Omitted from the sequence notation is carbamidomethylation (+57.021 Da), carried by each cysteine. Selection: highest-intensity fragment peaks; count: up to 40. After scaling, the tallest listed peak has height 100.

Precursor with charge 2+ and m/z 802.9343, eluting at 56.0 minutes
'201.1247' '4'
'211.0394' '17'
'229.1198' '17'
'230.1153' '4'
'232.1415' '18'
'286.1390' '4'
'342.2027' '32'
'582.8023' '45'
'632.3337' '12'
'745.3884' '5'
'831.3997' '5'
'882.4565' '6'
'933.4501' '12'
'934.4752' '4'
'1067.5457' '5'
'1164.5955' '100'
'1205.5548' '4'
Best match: LDLVPGQHIVWDGR - 0.99
Mods: none
Calculated monoisotopic mass: 1603.8471 Da
Explained intensity: 83%
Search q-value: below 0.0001
Source protein: tRNA(Ile)-lysidine synthase (tilS, Q57BI8)
Location: 332-345
Organism: Brucella abortus
Stretches of unproven order: L1-D2, G6-Q7, I9-D12, G13-R14
Matched peaks:
m/z 1164.60: y10
m/z 582.80: y10++
m/z 342.20: b3
m/z 232.14: y2
m/z 229.12: b2
m/z 632.33: y11++
m/z 882.46: y7
m/z 1067.55: y9
m/z 745.39: y6
m/z 201.12: a2

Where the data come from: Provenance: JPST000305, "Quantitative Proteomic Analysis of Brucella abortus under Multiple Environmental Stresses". Sampled organism(s): Brucella abortus. Sample conditions: strain: 104-M; material: cells. Cleavage enzyme: trypsin. Spectrometer: Q Exactive.